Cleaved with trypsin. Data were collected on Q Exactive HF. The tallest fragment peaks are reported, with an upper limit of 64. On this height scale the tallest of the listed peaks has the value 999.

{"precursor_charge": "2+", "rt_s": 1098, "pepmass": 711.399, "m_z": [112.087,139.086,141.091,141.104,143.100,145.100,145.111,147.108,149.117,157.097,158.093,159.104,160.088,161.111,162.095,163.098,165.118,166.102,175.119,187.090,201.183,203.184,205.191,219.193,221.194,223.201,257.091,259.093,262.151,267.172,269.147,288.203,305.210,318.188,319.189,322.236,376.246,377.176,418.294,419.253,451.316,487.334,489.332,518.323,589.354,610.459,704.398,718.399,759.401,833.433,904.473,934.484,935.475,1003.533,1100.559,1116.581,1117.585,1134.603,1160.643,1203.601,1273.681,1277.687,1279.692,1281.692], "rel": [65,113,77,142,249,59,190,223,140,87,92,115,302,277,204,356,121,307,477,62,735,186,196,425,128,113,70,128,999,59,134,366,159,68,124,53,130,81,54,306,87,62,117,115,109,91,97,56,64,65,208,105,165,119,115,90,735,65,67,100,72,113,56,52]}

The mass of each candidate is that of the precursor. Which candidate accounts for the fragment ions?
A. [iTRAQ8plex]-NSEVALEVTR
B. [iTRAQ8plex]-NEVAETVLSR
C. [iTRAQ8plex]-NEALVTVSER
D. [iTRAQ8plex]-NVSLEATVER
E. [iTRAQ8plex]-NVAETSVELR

E: [iTRAQ8plex]-NVAETSVELR.

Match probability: 99%
Fragment matches:
175.119: y1+
288.203: y2+
704.398: y6+
833.433: y7+
904.473: y8+
1003.533: y9+
419.253: b1+
518.323: b2+
589.354: b3+
718.399: b4+
1134.603: b8+
158.093: y1-NH3+
1116.581: b8-H2O+
1117.585: b8-NH3+
112.087: immonium R-NH3
305.210: intact tag